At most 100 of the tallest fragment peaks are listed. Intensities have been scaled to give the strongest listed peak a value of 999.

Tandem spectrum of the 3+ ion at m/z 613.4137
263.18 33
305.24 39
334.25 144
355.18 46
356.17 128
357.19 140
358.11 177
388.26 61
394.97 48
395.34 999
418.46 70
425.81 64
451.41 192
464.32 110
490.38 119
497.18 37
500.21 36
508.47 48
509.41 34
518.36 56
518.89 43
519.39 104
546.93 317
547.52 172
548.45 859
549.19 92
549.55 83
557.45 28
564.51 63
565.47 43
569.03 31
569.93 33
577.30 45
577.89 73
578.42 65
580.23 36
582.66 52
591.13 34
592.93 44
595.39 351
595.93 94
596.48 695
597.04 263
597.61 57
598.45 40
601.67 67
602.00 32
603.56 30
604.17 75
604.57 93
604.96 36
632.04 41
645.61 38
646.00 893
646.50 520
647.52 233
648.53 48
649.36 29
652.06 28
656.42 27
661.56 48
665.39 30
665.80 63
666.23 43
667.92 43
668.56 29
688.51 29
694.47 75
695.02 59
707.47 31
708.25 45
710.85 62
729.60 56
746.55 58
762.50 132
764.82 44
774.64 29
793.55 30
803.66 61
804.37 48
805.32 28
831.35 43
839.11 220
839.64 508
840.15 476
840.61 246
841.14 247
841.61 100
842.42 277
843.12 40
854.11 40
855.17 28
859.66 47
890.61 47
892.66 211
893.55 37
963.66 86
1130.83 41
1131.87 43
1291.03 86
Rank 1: (tmtpro)-LK(tmtpro)ELVVPK(tmtpro)
Reliability: secure, 99%
Formula: C68[13C]21H155N13[15N]6O20; Calculated mass: 1837.2222 Da; Error: -1.6 ppm; Share of listed intensity explained: 27%; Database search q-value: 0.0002; Protein match: Lon protease homolog, mitochondrial (LONP1, P36776); Residues the ladder does not order: K2-E3
Fragment matches: 418.46: b1; 451.41: y1; 490.38: b3++; 546.93: b4++; 548.45: y2; 596.48: b5++; 646.00: b6++; 746.55: y4; 859.66: y5; 1291.03: b6

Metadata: Source organism: Homo sapiens. Experimental condition: material: cultured cells; extract: OOPS interface (RNA-bound proteins); mixed conditions: mesothelioma patient-derived cell lines 7T, 8T, 13T and healthy primary control cells. Enzyme: trypsin. These are CID spectra acquired on Orbitrap Fusion Lumos. Fragment tolerance: 0.5 m/z.